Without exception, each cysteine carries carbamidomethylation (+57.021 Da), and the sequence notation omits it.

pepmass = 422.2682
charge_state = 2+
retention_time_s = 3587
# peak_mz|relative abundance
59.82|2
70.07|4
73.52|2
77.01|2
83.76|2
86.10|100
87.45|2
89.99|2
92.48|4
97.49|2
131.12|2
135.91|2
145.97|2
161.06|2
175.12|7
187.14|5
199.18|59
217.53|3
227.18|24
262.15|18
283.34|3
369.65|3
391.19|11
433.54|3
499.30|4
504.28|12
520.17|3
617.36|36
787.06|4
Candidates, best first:
1) ILLESLR (medium)
Observed mass: 842.522 Da
Peak identities: 86.10 [imm. L/I], 199.18 [a2], 617.36 [y5], 227.18 [b2], 504.28 [y4], 175.12 [y1]

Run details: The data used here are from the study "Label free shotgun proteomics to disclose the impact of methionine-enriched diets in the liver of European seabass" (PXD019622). The analysed material came from Dicentrarchus labrax. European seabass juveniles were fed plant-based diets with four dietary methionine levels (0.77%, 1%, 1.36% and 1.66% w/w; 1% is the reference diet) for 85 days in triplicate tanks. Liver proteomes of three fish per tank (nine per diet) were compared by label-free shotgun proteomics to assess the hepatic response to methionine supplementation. The proteins were cleaved with trypsin. The mass spectrometer was Q Exactive.